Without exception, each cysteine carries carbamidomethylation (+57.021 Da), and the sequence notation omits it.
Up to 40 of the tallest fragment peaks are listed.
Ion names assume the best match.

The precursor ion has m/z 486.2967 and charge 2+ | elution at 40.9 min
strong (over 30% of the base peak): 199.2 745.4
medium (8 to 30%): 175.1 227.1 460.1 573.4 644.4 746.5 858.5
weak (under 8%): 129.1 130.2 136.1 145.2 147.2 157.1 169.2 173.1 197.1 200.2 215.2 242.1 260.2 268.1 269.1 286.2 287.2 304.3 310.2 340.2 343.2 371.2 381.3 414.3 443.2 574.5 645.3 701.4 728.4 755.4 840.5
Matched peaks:
745.4	y7
199.2	a2
227.1	b2
460.1	y4
573.4	y5
644.4	y6
175.1	y1
746.5	y7 M+1
858.5	y8
286.2	y2-H2O
443.2	y4-NH3
381.3	b4-H2O
645.3	y6 M+1
157.1	y1-H2O
840.5	y8-H2O
728.4	y7-NH3
310.2	b3-H2O
574.5	y5 M+1
Best hit: IITALGVER
Certainty: 99%
Modifications: none
Precursor error: -2.3 ppm
Share of listed intensity explained: 76%
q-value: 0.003
Source protein: Stalled ribosome sensor GCN1 (GCN1, Q92616)
Residues: 1873-1881
Species: Homo sapiens
Peptide ends: one end was not made by the enzyme

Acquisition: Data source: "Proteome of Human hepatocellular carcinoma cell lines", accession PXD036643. Sample from Homo sapiens. The protease here was trypsin. The measurements used Q Exactive HF as the mass spectrometer and HCD for fragmentation. Low-resolution MS/MS; allow 0.5 m/z on fragment masses.